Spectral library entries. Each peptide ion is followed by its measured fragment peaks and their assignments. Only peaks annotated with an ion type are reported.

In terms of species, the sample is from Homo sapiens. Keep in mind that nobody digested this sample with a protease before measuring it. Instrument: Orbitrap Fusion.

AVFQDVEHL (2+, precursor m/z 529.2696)
(110.071, 27) imm H
(120.081, 100) imm F
(143.118, 86) a2
(171.113, 31) b2
(251.151, 15) y2-H2O
(267.109, 13) EH internal
(269.161, 53) y2
(276.134, 22) FQ internal
(380.194, 14) y3-H2O
(391.163, 12) FQD internal
(398.205, 27) y3
(612.302, 42) y5
(722.348, 14) y6-H2O
(723.335, 44) y6-NH3
(740.361, 18) y6
(887.430, 63) y7
ID confidence: 99%